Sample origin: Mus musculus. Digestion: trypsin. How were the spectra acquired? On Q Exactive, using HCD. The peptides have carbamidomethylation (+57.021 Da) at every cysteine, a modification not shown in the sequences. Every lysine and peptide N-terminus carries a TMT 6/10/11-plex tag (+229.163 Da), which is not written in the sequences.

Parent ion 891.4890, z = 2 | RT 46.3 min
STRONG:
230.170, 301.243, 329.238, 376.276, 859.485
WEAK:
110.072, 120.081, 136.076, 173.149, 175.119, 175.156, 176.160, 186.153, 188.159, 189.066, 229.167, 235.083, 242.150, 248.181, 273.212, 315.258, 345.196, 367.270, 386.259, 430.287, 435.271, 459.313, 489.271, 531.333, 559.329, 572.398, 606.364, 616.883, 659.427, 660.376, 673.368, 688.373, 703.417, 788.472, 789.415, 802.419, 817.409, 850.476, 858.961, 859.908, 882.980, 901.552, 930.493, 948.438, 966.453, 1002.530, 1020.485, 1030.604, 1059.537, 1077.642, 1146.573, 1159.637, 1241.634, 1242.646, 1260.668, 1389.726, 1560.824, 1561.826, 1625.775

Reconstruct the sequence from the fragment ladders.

Neutral precursor mass: 1780.963 Da, from m/z 891.4890 at charge 2+.

Start at 1.007 (a proton) and follow the b series from the N-terminus:
b1 329.238: +328.231 = V with the terminal +229.16
b2 430.287: +101.049 = T
b3 559.329: +129.042 = E
b4 688.373: +129.044 = E
b5 817.409: +129.036 = E
b6 930.493: +113.084 = L/I
b7 1059.537: +129.044 = E
b8 1146.573: +87.036 = S
MH+ less water exceeds the last b ion by 617.39, corresponding to unidentified residues

Together the steps give VTEEELES(617.39 Da), with each open stretch written as its mass. L = Leu or Ile.

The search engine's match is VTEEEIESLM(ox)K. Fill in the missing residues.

- LM(ox)K(tmt): calculated 617.377, observed 617.39
Total: 1780.953 Da calculated, 1780.963 Da from the precursor.

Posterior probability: 0.99
Fragment annotation: 376.28 y1, 329.24 b1, 430.29 b2, 559.33 b3, 688.37 b4, 817.41 b5, 930.49 b6, 1059.54 b7, 1146.57 b8, 459.31 y2-CH4SO, 572.40 y3-CH4SO, 659.43 y4-CH4SO, 788.47 y5-CH4SO, 901.55 y6-CH4SO, 1030.60 y7-CH4SO, 1159.64 y8-CH4SO, 1389.73 y10-CH4SO, 1241.63 b9-H2O, 301.24 a1, 531.33 a3, 660.38 a4, 789.42 a5, 859.49 precursor-CH4SO(2+), 230.17 whole tag, 1242.65 b9-H2O iso1